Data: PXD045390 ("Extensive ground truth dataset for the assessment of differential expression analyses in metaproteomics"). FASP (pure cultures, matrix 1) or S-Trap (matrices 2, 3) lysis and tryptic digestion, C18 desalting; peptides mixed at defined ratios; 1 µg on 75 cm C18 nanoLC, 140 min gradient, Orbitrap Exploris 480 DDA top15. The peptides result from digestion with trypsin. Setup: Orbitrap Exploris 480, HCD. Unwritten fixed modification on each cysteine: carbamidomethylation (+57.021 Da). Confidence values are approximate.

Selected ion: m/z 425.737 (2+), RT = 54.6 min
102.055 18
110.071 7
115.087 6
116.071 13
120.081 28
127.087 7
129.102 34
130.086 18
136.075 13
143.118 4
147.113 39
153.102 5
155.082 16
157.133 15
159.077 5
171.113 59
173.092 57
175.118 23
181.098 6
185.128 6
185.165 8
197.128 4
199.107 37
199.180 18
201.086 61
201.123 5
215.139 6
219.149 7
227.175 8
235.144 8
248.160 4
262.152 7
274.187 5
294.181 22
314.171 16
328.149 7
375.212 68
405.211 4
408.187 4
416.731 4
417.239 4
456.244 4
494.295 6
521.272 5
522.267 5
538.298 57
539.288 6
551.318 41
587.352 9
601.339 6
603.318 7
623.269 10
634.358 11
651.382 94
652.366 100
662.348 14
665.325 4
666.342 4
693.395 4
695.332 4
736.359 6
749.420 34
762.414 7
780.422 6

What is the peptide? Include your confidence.
#1 TPTGSLFK: very high, 99%

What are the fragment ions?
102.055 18 n/a
110.071 7 n/a
115.087 6 n/a
116.071 13 n/a
120.081 28 F immonium
127.087 7 n/a
129.102 34 y1-H2O
130.086 18 y1-NH3
136.075 13 n/a
143.118 4 n/a
147.113 39 y1
153.102 5 n/a
155.082 16 n/a
157.133 15 n/a
159.077 5 int TG
171.113 59 a2
173.092 57 n/a
175.118 23 n/a
181.098 6 b2-H2O
185.128 6 n/a
185.165 8 n/a
197.128 4 n/a
199.107 37 b2
199.180 18 n/a
201.086 61 n/a
201.123 5 int SL
215.139 6 n/a
219.149 7 n/a
227.175 8 n/a
235.144 8 n/a
248.160 4 n/a
262.152 7 n/a
274.187 5 n/a
294.181 22 y2
314.171 16 n/a
328.149 7 n/a
375.212 68 y7++
405.211 4 int GSLF
408.187 4 n/a
416.731 4 precursor-H2O++
417.239 4 n/a
456.244 4 int PTGSL
494.295 6 y4
521.272 5 n/a
522.267 5 n/a
538.298 57 n/a
539.288 6 n/a
551.318 41 y5
587.352 9 n/a
601.339 6 n/a
603.318 7 n/a
623.269 10 n/a
634.358 11 y6-H2O
651.382 94 n/a
652.366 100 y6
662.348 14 n/a
665.325 4 n/a
666.342 4 n/a
693.395 4 n/a
695.332 4 n/a
736.359 6 n/a
749.420 34 y7
762.414 7 n/a
780.422 6 n/a

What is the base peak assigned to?
It is y6 at m/z 652.366: the last 6 residues (TGSLFK), charge 1+.

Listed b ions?
b2.